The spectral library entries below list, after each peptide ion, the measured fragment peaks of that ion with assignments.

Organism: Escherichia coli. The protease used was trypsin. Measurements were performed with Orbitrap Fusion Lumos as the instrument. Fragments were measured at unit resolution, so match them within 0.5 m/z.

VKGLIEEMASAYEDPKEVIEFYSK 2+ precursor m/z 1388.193
(171.1,16.6)
(185.2,14.2)
(186.1,18.0)
(196.1,13.9)
(197.2,18.5)
(199.1,13.9)
(211.2,24.0) b2-17
(213.2,62.4)
(226.1,86.2)
(228.2,28.1) b2
(229.1,15.0)
(234.2,45.1) y2
(235.2,16.7)
(243.2,45.4)
(249.1,15.4)
(259.1,22.0)
(261.1,14.7)
(270.2,31.1)
(277.2,17.8)
(283.1,17.1)
(284.2,28.3)
(285.2,20.9)
(286.1,21.3)
(296.1,18.0)
(299.2,29.4)
(311.2,17.2)
(314.1,16.4)
(327.2,100.0)
(337.2,32.9)
(341.2,17.5)
(342.2,31.5)
(355.2,48.6)
(357.2,25.9)
(370.2,31.6) a4
(372.1,40.9)
(383.1,14.9)
(384.3,20.0)
(385.2,21.4)
(390.1,28.2)
(395.2,22.2)
(397.2,48.3) y3
(398.2,57.0) b4
(408.2,46.0)
(412.3,41.1)
(413.2,22.4)
(426.2,18.3)
(428.2,14.9)
(429.2,14.8)
(440.2,50.5)
(452.2,17.7)
(453.2,15.7)
(454.2,44.2)
(468.2,14.2)
(470.2,20.1)
(472.2,17.3)
(483.3,18.1) a5
(484.2,14.6)
(485.3,17.7)
(498.3,17.0)
(511.3,23.9) b5
(525.3,18.5)
(527.2,15.1) y4-17
(537.2,14.3)
(539.2,21.9)
(542.3,27.2)
(544.2,40.0) y4
(545.2,24.6)
(553.2,17.2)
(567.3,42.0)
(568.3,19.8)
(569.2,17.8)
(581.2,14.7)
(586.3,14.2)
(655.2,14.1) y5-18
(673.3,56.1) y5
(678.3,20.4)
(696.3,35.4)
(744.2,22.5)
(769.4,24.0) b7
(786.4,32.7) y6
(787.3,16.7) y6 iso1
(815.3,25.1)
(844.3,15.7)
(885.4,18.4) y7
(971.4,14.4) b9
(978.4,13.9)
(1006.4,31.4)
(1014.5,16.8) y8
(1091.6,31.4)
(1092.5,18.4)
(1165.4,13.9)
(1221.6,22.0) y10-18
(1239.5,76.4) y10
(1240.5,65.0) y10 iso1
(1536.5,14.3) b14
(1537.6,15.3) b14 iso1
(1685.8,33.8)
(1811.7,38.1)
(1812.8,25.7)
(2185.8,17.3)
Est. probability: 99%

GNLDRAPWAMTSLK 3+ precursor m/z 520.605
(136.1,63.9)
(147.1,84.0) y1
(149.1,25.8)
(155.1,53.1)
(157.1,25.8)
(158.1,57.9)
(159.0,55.5)
(167.1,30.1)
(169.1,35.1)
(170.0,29.6)
(171.1,37.9)
(172.1,45.4) b2
(173.1,37.9)
(175.0,89.0)
(181.1,34.6)
(183.2,41.6)
(185.1,40.2)
(186.1,26.3)
(187.2,72.7)
(197.2,27.5)
(199.1,27.8)
(200.1,42.7)
(201.0,29.4)
(203.2,36.1)
(204.1,33.9)
(211.1,31.4)
(213.1,30.2)
(215.1,50.8)
(227.0,29.2)
(231.2,28.1)
(234.2,28.0)
(239.1,27.9)
(240.3,34.2)
(244.1,27.3)
(258.1,38.0)
(260.1,62.3) y2
(261.1,35.0)
(262.1,62.4)
(272.1,29.1)
(275.2,41.1)
(281.1,25.0)
(282.1,36.2)
(284.1,69.1)
(286.2,25.3)
(287.1,29.3)
(299.1,47.6)
(301.0,26.9)
(302.0,27.8)
(303.1,26.0)
(306.2,74.1)
(327.0,27.4)
(329.1,41.6)
(340.3,57.6)
(342.1,24.6)
(343.1,28.9)
(344.2,25.0)
(347.2,55.9) y3
(348.2,24.5)
(354.2,25.9) b7-17^2 or b7-18^2
(355.1,47.7)
(373.1,50.5)
(389.2,37.8)
(391.1,27.7)
(396.1,40.6)
(405.2,30.5)
(422.2,31.2)
(448.3,100.0) y4
(449.1,34.6) y4 iso1
(456.1,28.9) b8^2
(457.2,33.5)
(461.1,25.8)
(465.1,26.1)
(467.2,27.2) y8^2
(484.1,27.1)
(492.1,25.4)
(495.1,39.0)
(502.2,82.9)
(503.1,55.5)
(530.3,29.7)
(539.2,46.0)
(545.2,42.6)
(557.5,25.3)
(561.0,26.9)
(579.2,29.2) y5
(581.2,25.1) y10^2
(599.2,41.9)
(600.2,36.8)
(610.4,42.4)
(627.2,26.8) b6
(638.6,28.9) y11^2
(639.2,26.2)
(650.2,42.2)
(694.7,28.3) y12^2
(697.2,32.8)
(810.3,48.8)
(828.4,80.7)
(893.2,26.2)
(979.5,34.2)
(1102.5,25.2)
(1495.8,26.0)
Est. probability: 99%

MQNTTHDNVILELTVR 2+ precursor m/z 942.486
(157.1,41.0) y1-18
(158.1,28.1)
(171.0,29.5)
(173.1,18.8)
(175.1,87.1) y1
(183.1,28.5)
(185.1,43.9)
(186.2,20.4)
(187.1,29.3)
(195.1,21.5)
(198.1,24.7)
(199.1,27.0)
(200.2,33.9)
(201.1,38.0)
(211.2,41.5)
(213.1,25.0)
(214.1,22.8)
(215.2,33.5)
(216.2,26.0)
(217.2,27.4)
(223.1,19.1)
(225.1,22.3)
(226.1,35.9)
(227.1,52.1)
(229.2,20.7)
(230.1,50.1)
(239.0,28.6)
(240.2,25.5)
(243.1,89.5)
(245.1,29.1)
(252.1,18.9)
(253.2,51.9)
(257.1,35.9)
(260.2,81.9) b2
(274.2,35.8) y2
(284.1,21.6)
(296.1,19.0)
(299.1,28.9)
(301.1,31.3)
(302.1,22.0)
(310.2,31.9)
(312.1,20.7)
(314.1,35.3)
(319.3,22.1)
(322.2,21.2)
(326.1,37.4)
(327.2,37.4)
(329.2,71.7)
(331.1,21.8)
(339.1,25.9)
(340.2,22.5)
(343.1,41.4)
(349.1,24.0)
(356.1,26.6) b3-18
(357.2,24.3)
(358.2,24.0)
(361.1,25.4)
(365.1,22.9)
(367.1,53.2)
(371.2,29.2)
(374.1,46.3) b3
(375.1,48.8) y3
(382.2,30.6)
(385.2,24.0)
(391.2,25.4)
(409.3,20.0)
(412.2,25.4)
(423.2,28.0)
(437.2,23.3)
(439.3,26.3)
(441.2,29.7)
(457.2,24.5) b4-18
(466.2,39.5)
(476.1,19.0)
(486.1,21.0)
(488.2,68.3) y4
(497.1,21.1)
(539.2,23.0)
(542.2,19.2)
(555.1,22.0)
(569.1,19.3)
(579.2,24.0)
(617.3,41.8) y5
(680.2,30.1)
(684.3,20.5)
(730.3,54.9) y6
(782.3,25.1)
(828.3,21.7) b7
(843.4,70.8) y7
(844.5,22.8) y7 iso1
(882.4,46.6)
(909.2,21.1)
(1039.5,24.7)
(1056.6,95.3) y9
(1154.6,22.0) y10-17 or b10
(1171.6,100.0) y10
(1172.6,43.3) y10 iso1
(1308.7,64.7) y11
(1309.7,28.6) y11 iso1
(1409.7,46.3) y12
Est. probability: 99%

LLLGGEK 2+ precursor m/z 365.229
(84.1,25.8)
(85.1,2.8)
(86.1,100.0)
(87.1,5.5)
(101.1,2.9)
(102.0,5.0)
(110.0,11.7)
(112.1,3.0)
(115.1,4.6)
(116.2,1.9)
(120.1,8.5)
(129.1,27.4) y1-18
(130.1,15.4)
(136.1,7.6)
(141.1,1.9)
(143.1,3.3)
(147.1,20.0) y1
(148.1,1.5)
(155.1,2.1)
(157.0,2.0)
(158.0,2.7)
(159.1,3.3)
(166.1,1.6)
(167.1,3.1)
(169.1,2.8)
(171.1,5.2)
(175.1,9.8)
(181.0,1.6)
(183.1,4.2)
(185.1,2.1)
(187.0,4.5)
(195.2,2.2)
(197.1,2.0)
(199.2,28.8) a2
(200.1,6.4)
(201.1,2.1)
(202.0,1.6)
(204.1,1.8)
(207.1,2.2)
(209.1,2.1) b2-18
(210.2,1.9)
(223.1,3.5)
(224.1,3.4)
(226.1,2.4)
(227.2,6.0) b2
(228.1,8.3)
(229.1,1.8)
(235.1,2.3)
(236.1,1.5)
(237.1,2.7)
(240.2,4.0)
(241.1,2.0)
(243.1,2.0)
(244.1,5.3)
(251.1,1.8)
(252.1,3.8)
(253.1,2.2)
(254.1,1.9)
(258.1,6.6) y2-18
(259.0,2.0)
(266.1,2.5)
(268.1,1.7)
(269.1,2.3)
(270.1,2.3)
(276.1,3.4) y2
(279.2,1.5)
(284.1,1.9)
(286.1,2.3)
(288.1,1.5)
(294.2,1.5)
(295.1,1.7)
(296.1,1.7)
(297.1,1.6)
(298.1,1.6)
(303.1,1.7)
(304.1,1.7)
(315.2,1.7)
(319.1,2.7)
(329.1,4.0)
(333.2,7.8) y3
(334.2,1.7)
(337.1,2.7)
(339.1,1.7)
(341.2,2.3)
(347.1,2.2)
(348.2,1.5)
(357.2,3.6)
(358.1,1.8)
(368.2,1.6)
(370.1,1.6)
(372.1,3.0)
(374.2,1.8)
(375.2,2.0)
(390.2,25.1) y4
(391.2,4.5) y4 iso1
(429.2,1.9)
(503.3,14.3) y5
(504.3,3.8) y5 iso1
(616.4,3.6) y6
(617.3,2.1)
Est. probability: 99%